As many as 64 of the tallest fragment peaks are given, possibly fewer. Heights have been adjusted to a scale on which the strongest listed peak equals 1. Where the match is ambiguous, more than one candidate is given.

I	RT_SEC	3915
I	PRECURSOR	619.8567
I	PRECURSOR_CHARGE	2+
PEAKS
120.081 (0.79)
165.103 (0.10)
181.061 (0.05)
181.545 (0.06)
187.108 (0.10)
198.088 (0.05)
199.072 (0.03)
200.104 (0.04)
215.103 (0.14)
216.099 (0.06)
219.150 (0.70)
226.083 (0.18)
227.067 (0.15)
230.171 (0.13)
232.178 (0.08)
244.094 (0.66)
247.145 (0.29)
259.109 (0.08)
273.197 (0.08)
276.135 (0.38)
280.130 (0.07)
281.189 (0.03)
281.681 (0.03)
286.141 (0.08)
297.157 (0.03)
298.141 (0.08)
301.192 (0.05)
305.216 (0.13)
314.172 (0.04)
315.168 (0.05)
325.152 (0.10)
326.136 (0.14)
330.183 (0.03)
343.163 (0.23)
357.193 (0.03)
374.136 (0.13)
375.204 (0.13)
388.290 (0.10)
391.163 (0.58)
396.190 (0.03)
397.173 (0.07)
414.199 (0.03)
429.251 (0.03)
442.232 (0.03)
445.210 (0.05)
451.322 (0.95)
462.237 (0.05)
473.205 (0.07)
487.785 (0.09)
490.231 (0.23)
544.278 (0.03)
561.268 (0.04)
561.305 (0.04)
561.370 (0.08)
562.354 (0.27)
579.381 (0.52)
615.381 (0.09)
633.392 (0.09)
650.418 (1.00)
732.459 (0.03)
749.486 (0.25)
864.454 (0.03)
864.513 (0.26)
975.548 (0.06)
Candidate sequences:
1. VFQDVAQK[+304.2071] 99%
Elemental formula: C50[13C]7H92N12[15N]2O16
Calculated mass: 1237.6991 Da
Error: -0.2 ppm
Share of listed intensity explained: 79%
Bond coverage: 6 of 7
Measured neutral mass: 1237.699 Da
Annotated peaks: 120.081 -> imm(F) | 187.108 -> DV-CO internal | 200.104 -> AQ internal | 215.103 -> DV internal | 216.099 -> QD-CO internal | 219.150 -> a2 | 244.094 -> QD internal | 247.145 -> b2 | 276.135 -> FQ internal | 286.141 -> DVA internal | 305.216 -> cleaved tag | 343.163 -> QDV internal | 357.193 -> b3-H2O | 375.204 -> b3 | 391.163 -> FQD internal | 414.199 -> QDVA internal | 451.322 -> y1 | 462.237 -> a4 | 473.205 -> b4-NH3 | 487.785 -> y6-H2O 2+ | 490.231 -> b4 | 561.370 -> y2-H2O | 562.354 -> y2-NH3 | 579.381 -> y2 | 633.392 -> y3-NH3 | 650.418 -> y3 | 732.459 -> y4-NH3 | 749.486 -> y4 | 864.513 -> y5 | 975.548 -> y6-NH3

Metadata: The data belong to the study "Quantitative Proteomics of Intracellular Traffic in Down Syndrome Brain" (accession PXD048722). Source species: Mus musculus. Cortex synaptic (Triton-insoluble) fraction; urea/thiourea extraction, barocycler trypsin digestion, TMTpro 16plex labelling, high-pH reversed-phase fractionation with concatenation; nanoLC C18 on Orbitrap Eclipse with FAIMS (CV -45/-60/-75), HCD MS2. Recorded for this sample: strain: Ts65Dn x B6C3F1 offspring; material: cerebral cortex synaptic fraction; extract: Triton-insoluble synaptic fraction. The protease used was trypsin.